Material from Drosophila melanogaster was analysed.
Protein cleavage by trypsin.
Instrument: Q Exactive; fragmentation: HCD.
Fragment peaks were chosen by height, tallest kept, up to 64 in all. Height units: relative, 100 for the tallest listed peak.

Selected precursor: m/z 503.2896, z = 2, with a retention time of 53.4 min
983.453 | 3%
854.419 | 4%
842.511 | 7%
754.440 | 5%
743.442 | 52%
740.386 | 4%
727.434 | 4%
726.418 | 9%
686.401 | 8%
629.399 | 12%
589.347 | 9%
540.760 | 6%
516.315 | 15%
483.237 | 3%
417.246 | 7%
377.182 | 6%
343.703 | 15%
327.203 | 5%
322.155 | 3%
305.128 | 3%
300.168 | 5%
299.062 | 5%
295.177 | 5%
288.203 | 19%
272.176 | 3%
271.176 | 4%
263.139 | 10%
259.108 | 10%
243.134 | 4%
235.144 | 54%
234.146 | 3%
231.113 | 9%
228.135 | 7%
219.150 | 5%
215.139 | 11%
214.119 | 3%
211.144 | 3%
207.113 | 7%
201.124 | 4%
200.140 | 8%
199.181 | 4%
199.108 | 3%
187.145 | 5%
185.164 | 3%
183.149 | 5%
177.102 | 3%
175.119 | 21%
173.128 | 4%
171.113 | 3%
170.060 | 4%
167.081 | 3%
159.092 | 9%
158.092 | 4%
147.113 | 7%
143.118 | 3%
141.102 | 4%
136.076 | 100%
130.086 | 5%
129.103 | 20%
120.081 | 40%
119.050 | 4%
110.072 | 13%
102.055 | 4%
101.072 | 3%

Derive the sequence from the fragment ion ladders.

The precursor at m/z 503.2896, charge 2+, has a neutral mass of 1004.565 Da.

Beginning at water plus a proton (19.018), read the y ions from the C-terminus:
y1 175.119: +156.101 = R
y2 288.203: +113.084 = L/I
y3 417.246: +129.043 = E
y4 516.315: +99.069 = V
y5 629.399: +113.084 = L/I
y6 743.442: +114.043 = N
y7 842.511: +99.069 = V
From the end of the y ladder to the whole peptide (MH+): 163.06 = Y

Series: b; read from: N-terminus; start: a proton (1.007):
b2 263.139: +262.132 = perhaps V + Y (order unknown)
b3 377.182: +114.043 = N

Matched to YVNLVELR, 1004.565 Da calc. Caveat: nothing in these steps tells L from I.

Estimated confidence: 99%
Assignments: 175.119 y1, 288.203 y2, 417.246 y3, 516.315 y4, 629.399 y5, 743.442 y6, 842.511 y7, 263.139 b2, 377.182 b3, 158.092 y1-NH3, 271.176 y2-NH3, 726.418 y6-NH3, 235.144 a2, 200.140 internal NL-CO, 214.119 internal VN, 215.139 internal EL-CO, 228.135 internal NL, 243.134 internal EL, 327.203 internal VNL, 102.055 E immonium, 136.076 Y immonium